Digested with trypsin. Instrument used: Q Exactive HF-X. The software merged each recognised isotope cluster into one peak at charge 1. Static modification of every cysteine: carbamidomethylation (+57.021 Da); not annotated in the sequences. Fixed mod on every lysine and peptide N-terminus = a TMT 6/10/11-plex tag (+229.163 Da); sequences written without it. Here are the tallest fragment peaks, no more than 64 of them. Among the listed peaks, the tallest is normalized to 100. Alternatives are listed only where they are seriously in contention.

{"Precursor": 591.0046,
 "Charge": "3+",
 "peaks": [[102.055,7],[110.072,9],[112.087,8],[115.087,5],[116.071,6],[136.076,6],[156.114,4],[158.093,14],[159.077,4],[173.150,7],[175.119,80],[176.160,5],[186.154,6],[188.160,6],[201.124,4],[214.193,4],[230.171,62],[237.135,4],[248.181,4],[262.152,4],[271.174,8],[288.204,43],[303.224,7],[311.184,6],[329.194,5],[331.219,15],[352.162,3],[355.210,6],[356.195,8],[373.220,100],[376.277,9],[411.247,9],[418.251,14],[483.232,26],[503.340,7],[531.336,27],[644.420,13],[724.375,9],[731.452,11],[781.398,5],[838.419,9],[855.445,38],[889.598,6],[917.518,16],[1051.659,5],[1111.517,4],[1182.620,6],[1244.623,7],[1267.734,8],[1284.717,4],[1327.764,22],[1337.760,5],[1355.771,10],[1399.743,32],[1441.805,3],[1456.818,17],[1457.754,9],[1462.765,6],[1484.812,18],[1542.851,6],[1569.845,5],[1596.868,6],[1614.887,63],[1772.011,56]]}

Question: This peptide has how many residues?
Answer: Its length is 11 residues.

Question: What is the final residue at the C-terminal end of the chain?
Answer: Arginine, R.

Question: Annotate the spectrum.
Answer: y(1) +R 175.119, y(2) +I 288.204, b(1) +T 331.219, b(3) +LS 531.336, b(5) +KY 1051.659, b(7) +ES 1267.734, y(1)-NH3 158.093, y(2)-NH3 271.174, a(1) 303.224, a(3) 503.340, immonium E 102.055, immonium R-NH3 112.087, immonium Y 136.076, intact tag 230.171

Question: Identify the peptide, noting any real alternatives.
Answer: TLSKYESSEIR
Match confidence: 98%

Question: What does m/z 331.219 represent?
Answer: The peak at m/z 331.219 is the ion b(1), which here means the first residue (T), charge 1+.

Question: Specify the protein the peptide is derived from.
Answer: Protein disulfide isomerase CRELD2 (CRELD2, Q6UXH1), residues 64 to 74.

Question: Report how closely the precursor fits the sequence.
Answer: Calc. m/z 591.0049, error -0.5 ppm.

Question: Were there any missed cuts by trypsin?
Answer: Missed cleavages: 1; C-terminal to K4.